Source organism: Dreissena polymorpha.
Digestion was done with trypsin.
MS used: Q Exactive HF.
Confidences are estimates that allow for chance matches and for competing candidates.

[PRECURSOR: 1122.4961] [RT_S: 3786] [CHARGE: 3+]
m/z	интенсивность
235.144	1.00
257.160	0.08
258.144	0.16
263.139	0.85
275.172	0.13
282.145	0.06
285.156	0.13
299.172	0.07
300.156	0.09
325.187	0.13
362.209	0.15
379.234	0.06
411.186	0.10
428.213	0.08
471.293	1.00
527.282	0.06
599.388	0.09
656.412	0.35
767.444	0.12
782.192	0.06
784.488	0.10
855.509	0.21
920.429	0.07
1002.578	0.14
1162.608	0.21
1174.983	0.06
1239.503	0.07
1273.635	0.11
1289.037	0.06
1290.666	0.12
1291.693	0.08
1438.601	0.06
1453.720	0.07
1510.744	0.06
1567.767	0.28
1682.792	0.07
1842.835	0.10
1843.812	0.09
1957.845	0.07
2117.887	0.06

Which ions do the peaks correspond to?
y2+ +QK = 275.17, y4+ +PV = 471.29, y5+ +K = 599.39, y6+ +G = 656.41, y8+ +AQ = 855.51, y9+ +F = 1002.58, y10+ +C[+57.0215] = 1162.61, y11+ +Q = 1290.67, y12+ +Y = 1453.72, y13+ +G = 1510.74, y14+ +G = 1567.77, y15+ +D = 1682.79, y16+ +C[+57.0215] = 1842.84, y17+ +D = 1957.85, y18+ +C[+57.0215] = 2117.89, y20++ +C[+57.0215]A = 1174.98, y21++ +E = 1239.50, y22++ +V = 1289.04, y25++ +GLE = 1438.60, b2+ +YV = 263.14, b3+ +V = 362.21, y2-H2O+ = 257.16, y2-NH3+ = 258.14, y7-NH3+ = 767.44, y11-NH3+ = 1273.64, a2+ = 235.14, int. GLE-H2O = 282.15, int. VQG = 285.16, int. QGL = 299.17, int. GLE = 300.16, int. PVQ = 325.19, int. QGLE = 428.21

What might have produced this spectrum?
YVVQGLEVEC[+57.0215]AC[+57.0215]DC[+57.0215]DGGYQC[+57.0215]FAQGKPVQK
Confidence in the match: 99%

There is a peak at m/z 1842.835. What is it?
m/z 1842.835 is due to y16+, that is, the last 16 residues (CDGGYQCFAQGKPVQK), charge 1+.

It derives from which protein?
Uncharacterized protein (DPMN_031324, A0A9D4RH80), residues 818 to 846.